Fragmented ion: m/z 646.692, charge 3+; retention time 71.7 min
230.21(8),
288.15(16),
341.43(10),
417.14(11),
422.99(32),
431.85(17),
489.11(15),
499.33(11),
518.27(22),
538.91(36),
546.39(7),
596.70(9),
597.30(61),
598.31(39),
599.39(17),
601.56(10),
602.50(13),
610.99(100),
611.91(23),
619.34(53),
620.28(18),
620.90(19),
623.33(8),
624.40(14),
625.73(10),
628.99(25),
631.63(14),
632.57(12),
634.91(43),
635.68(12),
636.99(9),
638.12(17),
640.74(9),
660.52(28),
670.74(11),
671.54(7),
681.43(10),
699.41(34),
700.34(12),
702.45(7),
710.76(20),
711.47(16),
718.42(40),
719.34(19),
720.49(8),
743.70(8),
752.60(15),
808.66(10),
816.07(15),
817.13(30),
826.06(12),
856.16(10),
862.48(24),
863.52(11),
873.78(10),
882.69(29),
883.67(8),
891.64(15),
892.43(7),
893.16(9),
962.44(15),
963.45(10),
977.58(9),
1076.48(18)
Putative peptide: (tmt)-VAVVTYN(deam)NEVTTEIR (confidence 70%) / (tmt)-VAVVTYNN(deam)EVTTEIR (confidence 30%)
Protein match: Collagen alpha-3(VI) chain (COL6A3, P12111)
Neutral mass: 1937.054 Da
Explained peaks for the first candidate:
230.21(8) [?],
288.15(16) [y2],
341.43(10) [?],
417.14(11) [y3],
422.99(32) [?],
431.85(17) [?],
489.11(15) [?],
499.33(11) [b3],
518.27(22) [y4],
538.91(36) [y9^2],
546.39(7) [b8^2],
596.70(9) [?],
597.30(61) [?],
598.31(39) [?],
599.39(17) [?],
601.56(10) [?],
602.50(13) [?],
610.99(100) [b9^2],
611.91(23) [?],
619.34(53) [y5],
620.28(18) [?],
620.90(19) [?],
623.33(8) [?],
624.40(14) [?],
625.73(10) [?],
628.99(25) [?],
631.63(14) [?],
632.57(12) [?],
634.91(43) [?],
635.68(12) [?],
636.99(9) [?],
638.12(17) [?],
640.74(9) [parent-H2O^3],
660.52(28) [b10^2],
670.74(11) [y11^2],
671.54(7) [?],
681.43(10) [b5-H2O],
699.41(34) [b5],
700.34(12) [?],
702.45(7) [?],
710.76(20) [b11^2],
711.47(16) [?],
718.42(40) [y6],
719.34(19) [y6+i],
720.49(8) [?],
743.70(8) [?],
752.60(15) [b12-H2O^2],
808.66(10) [?],
816.07(15) [?],
817.13(30) [b13-H2O^2],
826.06(12) [b13^2],
856.16(10) [?],
862.48(24) [b6],
863.52(11) [b6+i],
873.78(10) [?],
882.69(29) [b14^2],
883.67(8) [?],
891.64(15) [?],
892.43(7) [?],
893.16(9) [?],
962.44(15) [?],
963.45(10) [?],
977.58(9) [b7],
1076.48(18) [y9]

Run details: In terms of species, the sample is from Homo sapiens. Sample details: material: formalin-fixed paraffin-embedded tumour tissue; clinical group: soft tissue sarcoma; mixed: 10 sarcoma patient samples plus pooled reference; fraction: high-pH fraction 04. Digestion protease: trypsin. MS2 spectra: CID, acquired on Orbitrap Fusion Lumos. Fragment masses are of low resolution, good to about 0.5 m/z.